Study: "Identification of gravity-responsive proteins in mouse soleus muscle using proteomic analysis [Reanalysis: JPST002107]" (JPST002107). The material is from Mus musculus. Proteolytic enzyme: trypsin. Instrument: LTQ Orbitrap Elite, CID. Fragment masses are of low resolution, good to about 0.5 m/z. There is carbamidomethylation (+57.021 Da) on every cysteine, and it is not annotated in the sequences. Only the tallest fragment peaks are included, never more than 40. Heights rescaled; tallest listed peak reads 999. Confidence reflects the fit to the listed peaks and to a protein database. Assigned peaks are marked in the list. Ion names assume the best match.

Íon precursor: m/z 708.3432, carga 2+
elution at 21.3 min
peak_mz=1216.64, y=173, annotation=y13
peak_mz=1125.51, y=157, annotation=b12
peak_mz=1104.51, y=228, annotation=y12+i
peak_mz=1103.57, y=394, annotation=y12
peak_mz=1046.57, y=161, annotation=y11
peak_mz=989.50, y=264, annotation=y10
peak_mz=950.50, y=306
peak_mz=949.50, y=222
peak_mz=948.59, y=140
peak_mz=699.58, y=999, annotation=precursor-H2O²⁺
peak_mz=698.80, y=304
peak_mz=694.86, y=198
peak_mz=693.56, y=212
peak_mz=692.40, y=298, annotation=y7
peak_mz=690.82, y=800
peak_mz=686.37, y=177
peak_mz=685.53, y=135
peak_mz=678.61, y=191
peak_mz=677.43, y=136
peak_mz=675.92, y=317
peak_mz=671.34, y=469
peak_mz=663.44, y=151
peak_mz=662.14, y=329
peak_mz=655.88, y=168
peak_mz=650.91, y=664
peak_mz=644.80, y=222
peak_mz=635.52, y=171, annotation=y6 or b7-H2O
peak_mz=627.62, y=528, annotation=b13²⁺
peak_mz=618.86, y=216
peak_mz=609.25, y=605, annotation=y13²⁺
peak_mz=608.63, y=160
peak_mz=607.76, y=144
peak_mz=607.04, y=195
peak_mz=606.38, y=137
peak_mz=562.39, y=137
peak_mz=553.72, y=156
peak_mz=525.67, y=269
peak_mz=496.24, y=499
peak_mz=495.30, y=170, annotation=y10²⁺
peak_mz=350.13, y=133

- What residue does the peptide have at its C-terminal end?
  It is glycine (G).

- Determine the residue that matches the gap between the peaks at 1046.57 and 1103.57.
  A gap of 57.00 fits glycine (G), residue mass 57.02.

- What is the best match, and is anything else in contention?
  AQIGGPEAGKSEQSG
Certainty: 99%

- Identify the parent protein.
  Heat shock protein beta-1 (Hspb1, P14602), residues 193 to 207.

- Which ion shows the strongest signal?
  You are looking at precursor-H2O²⁺ at m/z 699.58, which corresponds to the whole peptide after loss of water.